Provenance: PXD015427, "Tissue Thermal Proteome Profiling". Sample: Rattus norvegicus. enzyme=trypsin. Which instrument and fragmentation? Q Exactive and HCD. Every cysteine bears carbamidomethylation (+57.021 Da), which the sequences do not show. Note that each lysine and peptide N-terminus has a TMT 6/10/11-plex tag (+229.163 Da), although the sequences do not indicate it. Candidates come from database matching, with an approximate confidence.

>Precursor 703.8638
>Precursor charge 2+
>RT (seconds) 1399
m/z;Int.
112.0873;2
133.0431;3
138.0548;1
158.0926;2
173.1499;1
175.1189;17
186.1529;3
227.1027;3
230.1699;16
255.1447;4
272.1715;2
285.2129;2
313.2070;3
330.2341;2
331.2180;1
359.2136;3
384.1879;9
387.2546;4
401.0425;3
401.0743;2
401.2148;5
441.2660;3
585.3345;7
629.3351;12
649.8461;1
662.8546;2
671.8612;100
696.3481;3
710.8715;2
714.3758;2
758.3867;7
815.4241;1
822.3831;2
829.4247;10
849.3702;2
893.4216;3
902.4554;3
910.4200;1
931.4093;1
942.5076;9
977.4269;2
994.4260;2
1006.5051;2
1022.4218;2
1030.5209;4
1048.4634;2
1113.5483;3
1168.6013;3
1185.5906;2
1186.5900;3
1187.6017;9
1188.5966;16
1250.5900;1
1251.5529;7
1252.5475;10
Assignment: M[+15.9949]QSTEALPER (prob. 0.99)
Mods: oxidation on M1; Chemical formula: C55[13C]4H100N15[15N]O21S; Calculated monoisotopic mass: 1405.7074 Da; Precursor error: +4.0 ppm; Explained intensity: 63%; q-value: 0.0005; Protein's organism: Rattus norvegicus; Precursor neutral mass: 1405.713 Da; Residues the ladder does not order: P8-E9
Assigned peaks: 112.09 is R-NH3 immonium, 158.09 is y1-NH3, 175.12 is y1, 230.17 is whole tag, 384.19 is y3-NH3, 401.21 is y3, 441.27 is b2-CH4SO, 585.33 is y5, 671.86 is prec-CH4SO++, 714.38 is y6, 758.39 is b5-CH4SO, 815.42 is y7, 822.38 is b5, 829.42 is b6-CH4SO, 893.42 is b6, 902.46 is y8, 942.51 is b7-CH4SO, 1006.51 is b7, 1030.52 is y9, 1168.60 is b9-CH4SO